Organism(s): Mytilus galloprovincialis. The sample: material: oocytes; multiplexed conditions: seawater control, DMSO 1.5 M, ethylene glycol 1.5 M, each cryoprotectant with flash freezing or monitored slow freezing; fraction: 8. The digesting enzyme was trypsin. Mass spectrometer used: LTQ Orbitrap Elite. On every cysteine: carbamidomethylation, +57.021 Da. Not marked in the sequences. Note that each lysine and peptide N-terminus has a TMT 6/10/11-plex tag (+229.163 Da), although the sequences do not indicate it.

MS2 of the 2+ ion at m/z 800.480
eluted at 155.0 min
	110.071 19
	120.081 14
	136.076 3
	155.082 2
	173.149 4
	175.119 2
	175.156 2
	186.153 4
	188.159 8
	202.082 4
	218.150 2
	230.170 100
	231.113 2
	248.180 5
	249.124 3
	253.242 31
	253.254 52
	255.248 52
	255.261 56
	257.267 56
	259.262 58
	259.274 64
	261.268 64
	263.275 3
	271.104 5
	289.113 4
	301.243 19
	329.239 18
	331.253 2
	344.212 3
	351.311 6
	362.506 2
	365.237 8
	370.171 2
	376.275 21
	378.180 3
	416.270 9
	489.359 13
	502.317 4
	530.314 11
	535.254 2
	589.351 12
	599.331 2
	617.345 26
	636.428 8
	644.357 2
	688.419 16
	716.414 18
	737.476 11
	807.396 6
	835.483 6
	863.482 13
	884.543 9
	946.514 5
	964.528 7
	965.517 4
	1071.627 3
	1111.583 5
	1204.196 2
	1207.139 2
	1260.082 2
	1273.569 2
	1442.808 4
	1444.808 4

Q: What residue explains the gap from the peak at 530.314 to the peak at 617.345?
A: The match is serine (S): gap 87.031, residue mass 87.032.

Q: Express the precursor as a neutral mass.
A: By the relation M = (m/z − 1.00728) × 2, M is 1598.945 Da.

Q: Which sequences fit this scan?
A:
1. VSNSVFTFLK (prob. 99%)

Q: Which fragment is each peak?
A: 376.275 = y1 +K, 489.359 = y2 +L, 636.428 = y3 +F, 737.476 = y4 +T, 884.543 = y5 +F, 329.239 = b1 +V, 416.270 = b2 +S, 530.314 = b3 +N, 617.345 = b4 +S, 716.414 = b5 +V, 863.482 = b6 +F, 964.528 = b7 +T, 599.331 = b4-H2O, 946.514 = b7-H2O, 301.243 = a1, 502.317 = a3, 589.351 = a4, 688.419 = a5, 835.483 = a6, 271.104 = internal-SNS-H2O, 289.113 = internal-SNS, 120.081 = imm. F, 230.170 = cleaved tag